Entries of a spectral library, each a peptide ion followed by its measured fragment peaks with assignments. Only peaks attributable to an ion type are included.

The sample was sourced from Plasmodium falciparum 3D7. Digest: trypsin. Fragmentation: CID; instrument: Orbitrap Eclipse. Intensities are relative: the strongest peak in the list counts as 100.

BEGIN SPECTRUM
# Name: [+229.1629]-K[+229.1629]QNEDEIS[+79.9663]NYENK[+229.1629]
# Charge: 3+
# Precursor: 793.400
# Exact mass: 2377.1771
Mass	rel_int	Ion
230.170	4	intact tag
376.276	7	y(1)
415.268	4	b(3)^2+
473.292	3	y(2)-NH3
479.790	11	b(4)^2+
490.319	22	y(2)
528.298	3	b(5)-H2O^2+
528.794	6	b(5)-NH3^2+
537.303	100	b(5)^2+
587.428	3	b(1)
601.350	4	y(3)-H2O
601.825	31	b(6)^2+
619.362	22	y(3)
658.367	20	b(7)^2+
692.878	17	b(8)-H3PO4^2+
782.425	12	y(4)
831.431	12	b(10)-H3PO4^2+
831.932	17	b(10)-H3PO4^2+ 13C
880.423	3	b(10)^2+
880.920	4	b(10)^2+ 13C
895.952	12	b(11)-H3PO4^2+
952.974	5	b(12)-H3PO4^2+
953.472	10	b(12)-H3PO4^2+ 13C
965.490	16	y(6)-H3PO4
1073.600	7	b(5)
1078.574	9	y(7)-H3PO4
1202.642	5	b(6)
1207.617	24	y(8)-H3PO4
1287.587	4	y(8)-H2O
1322.645	4	y(9)-H3PO4
END SPECTRUM
How sure: very strong

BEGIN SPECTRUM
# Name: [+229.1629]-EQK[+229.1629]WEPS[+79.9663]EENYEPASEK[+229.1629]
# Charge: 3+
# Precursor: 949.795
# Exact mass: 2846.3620
Mass	rel_int	Ion
376.275	7	y(1)
422.768	4	b(3)^2+
505.318	4	y(2)
515.808	7	b(4)^2+
580.329	53	b(5)^2+
592.350	7	y(3)
628.855	4	b(6)^2+
663.371	9	b(7)-H3PO4^2+
663.868	10	b(7)-H3PO4^2+ 13C
727.888	10	b(8)-H3PO4^2+
742.430	4	y(5)-H2O
760.440	100	y(5)
792.409	12	b(9)-H3PO4^2+
795.878	4	y(12)-H3PO4^2+
796.379	5	y(12)-H3PO4^2+ 13C
849.430	12	b(10)-H3PO4^2+
849.931	15	b(10)-H3PO4^2+ 13C
871.473	5	y(6)-H2O
889.483	16	y(6)
930.962	9	b(11)-H3PO4^2+
931.464	15	b(11)-H3PO4^2+ 13C
995.483	49	b(12)-H3PO4^2+
995.985	88	b(12)-H3PO4^2+ 13C
1030.609	5	b(4)
1044.476	12	b(12)^2+
1044.975	23	b(12)^2+ 13C
1052.546	11	y(7)
1159.652	35	b(5)
1166.590	11	y(8)
1295.633	6	y(9)
1424.676	4	y(10)
1425.678	4	y(10) 13C
1590.749	14	y(12)-H3PO4
1591.753	17	y(12)-H3PO4 13C
1688.730	7	y(12)
1689.731	8	y(12) 13C
END SPECTRUM
How sure: very strong